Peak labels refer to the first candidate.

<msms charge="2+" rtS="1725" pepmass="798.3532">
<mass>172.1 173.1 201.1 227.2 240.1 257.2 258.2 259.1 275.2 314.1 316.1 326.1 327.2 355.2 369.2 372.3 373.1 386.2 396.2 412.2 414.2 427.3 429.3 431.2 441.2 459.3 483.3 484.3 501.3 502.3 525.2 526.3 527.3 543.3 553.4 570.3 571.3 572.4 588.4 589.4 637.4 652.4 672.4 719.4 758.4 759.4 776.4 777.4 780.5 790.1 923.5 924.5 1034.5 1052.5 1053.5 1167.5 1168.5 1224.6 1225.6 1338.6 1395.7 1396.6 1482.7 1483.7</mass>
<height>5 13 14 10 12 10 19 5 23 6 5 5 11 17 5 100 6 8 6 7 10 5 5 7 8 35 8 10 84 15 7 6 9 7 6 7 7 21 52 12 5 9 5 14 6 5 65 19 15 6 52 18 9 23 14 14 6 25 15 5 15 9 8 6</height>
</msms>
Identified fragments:
y2: 275.2
y4: 501.3
y5: 588.4
y6: 719.4
y7: 776.4
y8: 923.5
y9: 1052.5
y10: 1167.5
y11: 1224.6
y12: 1338.6
y13: 1395.7
y14: 1482.7
b2: 201.1
b3: 258.2
b4: 372.3
b5: 429.3
y2-H2O: 257.2
y3-H2O: 386.2
y4-H2O: 483.3
y4-NH3: 484.3
y5-H2O: 570.3
y7-H2O: 758.4
y9-H2O: 1034.5
b3-H2O: 240.1
b4-NH3: 355.2
b5-NH3: 412.2
b6-NH3: 527.3
a2: 173.1
b4 13C: 373.1
y4 13C: 502.3
y5 13C: 589.4
y7 13C: 777.4
y8 13C: 924.5
y9 13C: 1053.5
y10 13C: 1168.5
y11 13C: 1225.6
y13 13C: 1396.6
y14 13C: 1483.7
ID: LSGNGDEFGMSPEQK
Probability: 99%
Molecular formula: C66H102N18O26S | Theoretical neutral mass: 1594.6933 Da | Error: -0.9 ppm | Share of listed intensity explained: 77% | Backbone bonds with an ion: 12 of 14 | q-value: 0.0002 | Order taken from the database: P12-E13, Q14-K15

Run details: Enzyme: trypsin. The instrument in this experiment was Orbitrap Fusion Lumos; ions were fragmented by HCD. Fragment tolerance: 0.5 m/z.